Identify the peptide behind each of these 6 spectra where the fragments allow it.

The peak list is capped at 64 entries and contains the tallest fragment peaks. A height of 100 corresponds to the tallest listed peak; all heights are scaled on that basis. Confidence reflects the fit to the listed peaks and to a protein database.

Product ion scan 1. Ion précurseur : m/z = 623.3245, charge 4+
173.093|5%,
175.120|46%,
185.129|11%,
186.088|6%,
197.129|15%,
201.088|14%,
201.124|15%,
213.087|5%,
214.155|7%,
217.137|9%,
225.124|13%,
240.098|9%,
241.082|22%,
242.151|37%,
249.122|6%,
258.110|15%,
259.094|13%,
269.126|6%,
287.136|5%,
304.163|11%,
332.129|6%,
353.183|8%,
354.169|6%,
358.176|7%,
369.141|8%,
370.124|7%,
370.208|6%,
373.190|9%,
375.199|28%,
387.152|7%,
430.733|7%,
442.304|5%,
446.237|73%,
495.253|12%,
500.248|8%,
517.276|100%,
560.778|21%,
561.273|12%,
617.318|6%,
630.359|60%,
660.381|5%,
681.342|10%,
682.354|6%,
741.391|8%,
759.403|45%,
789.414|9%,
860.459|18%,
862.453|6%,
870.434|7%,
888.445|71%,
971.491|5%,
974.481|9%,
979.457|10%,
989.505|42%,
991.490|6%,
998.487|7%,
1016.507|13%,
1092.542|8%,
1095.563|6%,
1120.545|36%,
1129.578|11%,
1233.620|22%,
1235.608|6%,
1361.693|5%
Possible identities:
- KLK[Lactyl]SMEAEMIQLQEELAAAER (confidence 65%)
- K[Lactyl]LKSMEAEMIQLQEELAAAER (confidence 10%)
What each peak is for the first candidate:
173.093|5% "internal-EA-CO",
175.120|46% "y(1)",
185.129|11% "internal-LA",
186.088|6% "?",
197.129|15% "?",
201.088|14% "internal-EA",
201.124|15% "?",
213.087|5% "?",
214.155|7% "internal-IQ-CO",
217.137|9% "?",
225.124|13% "?",
240.098|9% "internal-QE-H2O",
241.082|22% "internal-EE-H2O",
242.151|37% "internal-IQ",
249.122|6% "?",
258.110|15% "internal-QE",
259.094|13% "internal-EE",
269.126|6% "?",
287.136|5% "y(2)-NH3",
304.163|11% "y(2)",
332.129|6% "internal-MEA",
353.183|8% "?",
354.169|6% "?",
358.176|7% "y(3)-NH3",
369.141|8% "internal-QEE-H2O",
370.124|7% "?",
370.208|6% "internal-QLQ",
373.190|9% "internal-MIQ",
375.199|28% "y(3)",
387.152|7% "internal-QEE",
430.733|7% "b(7)^2",
442.304|5% "b(3)",
446.237|73% "y(4)",
495.253|12% "b(8)^2",
500.248|8% "y(5)-NH3",
517.276|100% "y(5)",
560.778|21% "b(9)^2",
561.273|12% "?",
617.318|6% "b(10)^2",
630.359|60% "y(6)",
660.381|5% "b(5)",
681.342|10% "b(11)^2",
682.354|6% "b(17)^3",
741.391|8% "y(7)-H2O",
759.403|45% "y(7)",
789.414|9% "b(6)",
860.459|18% "b(7)",
862.453|6% "?",
870.434|7% "y(8)-H2O",
888.445|71% "y(8)",
971.491|5% "b(8)-H2O",
974.481|9% "?",
979.457|10% "?",
989.505|42% "b(8)",
991.490|6% "?",
998.487|7% "y(9)-H2O",
1016.507|13% "y(9)",
1092.542|8% "a(9)",
1095.563|6% "?",
1120.545|36% "b(9)",
1129.578|11% "y(10)",
1233.620|22% "b(10)",
1235.608|6% "?",
1361.693|5% "b(11)"

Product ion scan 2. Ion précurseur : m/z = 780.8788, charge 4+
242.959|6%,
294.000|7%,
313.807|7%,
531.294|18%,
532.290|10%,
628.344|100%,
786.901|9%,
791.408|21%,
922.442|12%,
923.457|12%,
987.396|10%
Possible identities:
- C[Propionamide]DVDIRKDLYAN[Deamidated]TVLSGGSTM[Oxidation]YPGIADR at M+2 (confidence 55%)
- C[Propionamide]DVDIRKDLYANTVLSGGSTM[Oxidation]YPGIADR at M+3 (confidence 5%)
What each peak is for the first candidate:
242.959|6% "?",
294.000|7% "?",
313.807|7% "?",
531.294|18% "y(5)",
532.290|10% "?",
628.344|100% "y(6)",
786.901|9% "?",
791.408|21% "y(7)",
922.442|12% "?",
923.457|12% "?",
987.396|10% "?"

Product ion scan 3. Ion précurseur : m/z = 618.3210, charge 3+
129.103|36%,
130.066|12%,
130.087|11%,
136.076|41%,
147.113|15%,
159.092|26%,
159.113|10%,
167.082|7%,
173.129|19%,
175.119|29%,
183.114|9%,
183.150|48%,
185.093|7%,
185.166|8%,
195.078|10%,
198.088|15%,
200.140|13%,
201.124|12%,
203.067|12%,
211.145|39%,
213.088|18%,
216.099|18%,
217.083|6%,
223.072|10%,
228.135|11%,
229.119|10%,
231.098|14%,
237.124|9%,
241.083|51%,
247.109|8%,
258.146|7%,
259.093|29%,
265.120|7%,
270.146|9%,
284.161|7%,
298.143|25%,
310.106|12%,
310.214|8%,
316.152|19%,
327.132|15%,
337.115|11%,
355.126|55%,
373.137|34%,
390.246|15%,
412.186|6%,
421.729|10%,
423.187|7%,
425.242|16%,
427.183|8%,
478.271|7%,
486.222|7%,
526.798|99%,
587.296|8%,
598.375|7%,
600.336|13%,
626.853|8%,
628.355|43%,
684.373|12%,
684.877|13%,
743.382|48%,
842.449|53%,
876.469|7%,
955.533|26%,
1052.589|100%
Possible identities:
- [Formyl]-ETNLDSLPLVDTHSKR (confidence 85%)
Molecular formula: C78H129N23O29 | Precursor error: +4.6 ppm | Protein match: Vimentin (VIM, P08670) | Position in protein: 425-440
What each peak is:
129.103|36% "?",
130.066|12% "?",
130.087|11% "?",
136.076|41% "?",
147.113|15% "?",
159.092|26% "?",
159.113|10% "?",
167.082|7% "?",
173.129|19% "internal-SL-CO",
175.119|29% "y(1)",
183.114|9% "internal-SL-H2O",
183.150|48% "internal-LP-CO",
185.093|7% "?",
185.166|8% "?",
195.078|10% "?",
198.088|15% "internal-TN-H2O",
200.140|13% "internal-NL-CO",
201.124|12% "internal-SL",
203.067|12% "internal-DS",
211.145|39% "internal-LP",
213.088|18% "?",
216.099|18% "internal-TN",
217.083|6% "internal-DT",
223.072|10% "?",
228.135|11% "internal-NL",
229.119|10% "internal-LD",
231.098|14% "a(2)",
237.124|9% "?",
241.083|51% "b(2)-H2O",
247.109|8% "?",
258.146|7% "?",
259.093|29% "b(2)",
265.120|7% "?",
270.146|9% "?",
284.161|7% "?",
298.143|25% "internal-LDS-H2O",
310.106|12% "?",
310.214|8% "internal-PLV",
316.152|19% "internal-LDS",
327.132|15% "?",
337.115|11% "?",
355.126|55% "b(3)-H2O",
373.137|34% "b(3)",
390.246|15% "y(3)",
412.186|6% "?",
421.729|10% "y(7)^2",
423.187|7% "?",
425.242|16% "internal-PLVD",
427.183|8% "?",
478.271|7% "y(8)^2",
486.222|7% "b(4)",
526.798|99% "y(9)^2",
587.296|8% "?",
598.375|7% "?",
600.336|13% "?",
626.853|8% "y(11)^2",
628.355|43% "y(5)",
684.373|12% "y(12)^2",
684.877|13% "y(12)^2+i",
743.382|48% "y(6)",
842.449|53% "y(7)",
876.469|7% "?",
955.533|26% "y(8)",
1052.589|100% "y(9)"

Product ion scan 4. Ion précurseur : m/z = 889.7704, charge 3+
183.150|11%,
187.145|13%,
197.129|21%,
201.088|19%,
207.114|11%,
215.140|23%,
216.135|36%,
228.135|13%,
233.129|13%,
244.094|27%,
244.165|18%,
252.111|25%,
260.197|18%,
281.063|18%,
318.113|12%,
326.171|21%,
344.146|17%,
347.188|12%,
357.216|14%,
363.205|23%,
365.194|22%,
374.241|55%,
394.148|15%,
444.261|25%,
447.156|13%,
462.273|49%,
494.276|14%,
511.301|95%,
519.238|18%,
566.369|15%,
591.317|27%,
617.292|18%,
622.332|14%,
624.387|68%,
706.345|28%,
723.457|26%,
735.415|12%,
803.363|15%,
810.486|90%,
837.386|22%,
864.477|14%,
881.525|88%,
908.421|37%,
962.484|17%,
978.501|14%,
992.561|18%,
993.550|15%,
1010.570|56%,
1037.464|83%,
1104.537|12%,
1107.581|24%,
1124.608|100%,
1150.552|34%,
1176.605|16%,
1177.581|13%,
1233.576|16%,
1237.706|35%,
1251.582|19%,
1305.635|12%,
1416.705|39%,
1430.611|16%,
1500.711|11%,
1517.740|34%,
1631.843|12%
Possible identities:
- FSKVEDMAELTC[Trioxidation]LNEASVLHNLR (confidence 30%)
What each peak is:
183.150|11% "?",
187.145|13% "?",
197.129|21% "?",
201.088|19% "?",
207.114|11% "a(2)",
215.140|23% "?",
216.135|36% "?",
228.135|13% "?",
233.129|13% "?",
244.094|27% "?",
244.165|18% "?",
252.111|25% "?",
260.197|18% "?",
281.063|18% "?",
318.113|12% "internal-DMA",
326.171|21% "?",
344.146|17% "internal-VED",
347.188|12% "?",
357.216|14% "internal-KVE",
363.205|23% "b(3)",
365.194|22% "internal-LHN",
374.241|55% "?",
394.148|15% "?",
444.261|25% "b(4)-H2O",
447.156|13% "internal-EDMA",
462.273|49% "b(4)",
494.276|14% "?",
511.301|95% "?",
519.238|18% "b(9)^2",
566.369|15% "?",
591.317|27% "b(5)",
617.292|18% "b(11)-H2O^2",
622.332|14% "?",
624.387|68% "?",
706.345|28% "b(6)",
723.457|26% "?",
735.415|12% "?",
803.363|15% "?",
810.486|90% "?",
837.386|22% "b(7)",
864.477|14% "?",
881.525|88% "?",
908.421|37% "b(8)",
962.484|17% "?",
978.501|14% "?",
992.561|18% "?",
993.550|15% "?",
1010.570|56% "?",
1037.464|83% "b(9)",
1104.537|12% "?",
1107.581|24% "?",
1124.608|100% "?",
1150.552|34% "b(10)",
1176.605|16% "?",
1177.581|13% "?",
1233.576|16% "b(11)-H2O",
1237.706|35% "?",
1251.582|19% "?",
1305.635|12% "?",
1416.705|39% "y(12)",
1430.611|16% "?",
1500.711|11% "y(13)-NH3",
1517.740|34% "y(13)",
1631.843|12% "?"

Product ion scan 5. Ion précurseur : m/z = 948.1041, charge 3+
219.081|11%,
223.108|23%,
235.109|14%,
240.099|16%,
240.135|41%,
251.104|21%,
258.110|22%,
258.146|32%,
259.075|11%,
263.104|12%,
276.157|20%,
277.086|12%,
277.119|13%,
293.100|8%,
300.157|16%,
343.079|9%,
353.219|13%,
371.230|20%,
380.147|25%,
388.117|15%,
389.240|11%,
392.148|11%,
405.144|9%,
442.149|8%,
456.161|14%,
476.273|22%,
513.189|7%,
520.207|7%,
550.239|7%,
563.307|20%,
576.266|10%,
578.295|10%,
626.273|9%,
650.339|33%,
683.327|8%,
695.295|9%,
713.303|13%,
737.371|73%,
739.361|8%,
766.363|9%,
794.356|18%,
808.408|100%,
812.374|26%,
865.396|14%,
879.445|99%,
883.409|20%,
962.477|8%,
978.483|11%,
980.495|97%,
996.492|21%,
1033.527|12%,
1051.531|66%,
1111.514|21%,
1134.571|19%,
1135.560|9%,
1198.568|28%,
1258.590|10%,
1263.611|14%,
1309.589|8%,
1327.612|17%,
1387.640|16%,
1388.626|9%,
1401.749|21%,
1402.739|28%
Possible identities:
- EKLC[Trioxidation]YVALDFEQEM[Oxidation]ATVASSSSLEK (confidence 35%)
What each peak is:
219.081|11% "?",
223.108|23% "?",
235.109|14% "?",
240.099|16% "?",
240.135|41% "b(2)-H2O",
251.104|21% "?",
258.110|22% "?",
258.146|32% "b(2)",
259.075|11% "?",
263.104|12% "?",
276.157|20% "y(2)",
277.086|12% "?",
277.119|13% "?",
293.100|8% "?",
300.157|16% "internal-ALD",
343.079|9% "?",
353.219|13% "b(3)-H2O",
371.230|20% "b(3)",
380.147|25% "?",
388.117|15% "?",
389.240|11% "y(3)",
392.148|11% "internal-DFE",
405.144|9% "internal-QEM[Oxidation]",
442.149|8% "?",
456.161|14% "?",
476.273|22% "y(4)",
513.189|7% "?",
520.207|7% "internal-DFEQ",
550.239|7% "?",
563.307|20% "y(5)",
576.266|10% "?",
578.295|10% "?",
626.273|9% "?",
650.339|33% "y(6)",
683.327|8% "?",
695.295|9% "?",
713.303|13% "?",
737.371|73% "y(7)",
739.361|8% "?",
766.363|9% "?",
794.356|18% "?",
808.408|100% "y(8)",
812.374|26% "?",
865.396|14% "?",
879.445|99% "?",
883.409|20% "?",
962.477|8% "?",
978.483|11% "?",
980.495|97% "?",
996.492|21% "?",
1033.527|12% "?",
1051.531|66% "?",
1111.514|21% "?",
1134.571|19% "?",
1135.560|9% "?",
1198.568|28% "?",
1258.590|10% "?",
1263.611|14% "?",
1309.589|8% "?",
1327.612|17% "?",
1387.640|16% "?",
1388.626|9% "?",
1401.749|21% "?",
1402.739|28% "?"

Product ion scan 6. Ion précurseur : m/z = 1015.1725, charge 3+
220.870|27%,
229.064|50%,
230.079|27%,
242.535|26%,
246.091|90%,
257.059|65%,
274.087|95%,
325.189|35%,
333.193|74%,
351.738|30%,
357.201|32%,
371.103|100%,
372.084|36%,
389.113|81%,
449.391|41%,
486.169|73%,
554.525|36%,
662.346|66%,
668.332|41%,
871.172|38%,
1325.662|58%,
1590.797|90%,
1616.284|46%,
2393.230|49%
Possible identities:
- [Formyl]-NMDPLNDNIATLLHQSSDKFVSELWK (confidence 35%)
What each peak is:
220.870|27% "?",
229.064|50% "?",
230.079|27% "internal-ND",
242.535|26% "?",
246.091|90% "a(2)",
257.059|65% "b(2)-NH3",
274.087|95% "b(2)",
325.189|35% "internal-PLN",
333.193|74% "y(2)",
351.738|30% "?",
357.201|32% "?",
371.103|100% "b(3)-H2O",
372.084|36% "b(3)-NH3",
389.113|81% "b(3)",
449.391|41% "?",
486.169|73% "b(4)",
554.525|36% "?",
662.346|66% "y(5)",
668.332|41% "?",
871.172|38% "?",
1325.662|58% "y(11)",
1590.797|90% "y(13)",
1616.284|46% "?",
2393.230|49% "?"

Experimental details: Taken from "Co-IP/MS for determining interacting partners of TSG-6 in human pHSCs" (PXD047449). Sample organism: Homo sapiens. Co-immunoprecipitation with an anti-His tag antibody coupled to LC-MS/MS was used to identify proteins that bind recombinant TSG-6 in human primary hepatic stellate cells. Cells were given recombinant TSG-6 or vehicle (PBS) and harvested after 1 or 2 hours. The sample: material: primary hepatic stellate cells; treatment: recombinant His-tagged TSG-6; time: 2 h; extract: anti-His tag co-immunoprecipitation. Protease used: trypsin. Spectra were acquired by HCD fragmentation; the instrument was Orbitrap Fusion.